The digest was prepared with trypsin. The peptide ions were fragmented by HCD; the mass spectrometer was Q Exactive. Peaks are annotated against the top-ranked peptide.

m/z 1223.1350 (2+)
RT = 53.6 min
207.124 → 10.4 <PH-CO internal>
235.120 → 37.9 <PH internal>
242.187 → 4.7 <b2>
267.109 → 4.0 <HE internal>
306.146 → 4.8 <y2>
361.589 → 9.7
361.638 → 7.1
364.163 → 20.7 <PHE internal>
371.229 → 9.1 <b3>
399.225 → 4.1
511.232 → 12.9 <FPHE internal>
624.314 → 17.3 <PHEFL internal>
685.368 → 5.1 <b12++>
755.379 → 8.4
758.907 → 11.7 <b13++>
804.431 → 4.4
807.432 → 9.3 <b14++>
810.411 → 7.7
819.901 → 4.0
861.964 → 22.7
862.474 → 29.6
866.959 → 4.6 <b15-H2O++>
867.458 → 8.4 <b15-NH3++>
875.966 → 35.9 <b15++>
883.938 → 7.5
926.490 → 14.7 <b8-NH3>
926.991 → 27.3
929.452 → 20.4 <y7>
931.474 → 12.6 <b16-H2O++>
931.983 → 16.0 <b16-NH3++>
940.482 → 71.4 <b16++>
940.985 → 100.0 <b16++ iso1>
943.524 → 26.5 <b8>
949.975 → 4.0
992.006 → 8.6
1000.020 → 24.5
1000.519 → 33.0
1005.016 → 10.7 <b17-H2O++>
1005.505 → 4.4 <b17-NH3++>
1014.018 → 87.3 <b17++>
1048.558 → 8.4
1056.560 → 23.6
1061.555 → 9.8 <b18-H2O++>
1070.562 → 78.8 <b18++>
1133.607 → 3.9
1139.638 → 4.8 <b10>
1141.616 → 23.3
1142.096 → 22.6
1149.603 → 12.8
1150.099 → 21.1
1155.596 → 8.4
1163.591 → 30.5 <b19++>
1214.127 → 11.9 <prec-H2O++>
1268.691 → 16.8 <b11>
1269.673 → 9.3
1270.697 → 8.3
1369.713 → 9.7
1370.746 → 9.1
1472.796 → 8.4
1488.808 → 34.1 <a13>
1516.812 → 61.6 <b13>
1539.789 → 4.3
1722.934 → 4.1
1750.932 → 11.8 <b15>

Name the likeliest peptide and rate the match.
IKELESSRPVETFPHEFLWT
Chance of being right: 0.99
Could also be: -

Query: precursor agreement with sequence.
The calculated m/z is 1223.1261, so the error is +7.3 ppm.

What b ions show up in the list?
b2, b3, b8, b10, b11, b12, b13, b14, b15, b16, b17, b18 and b19.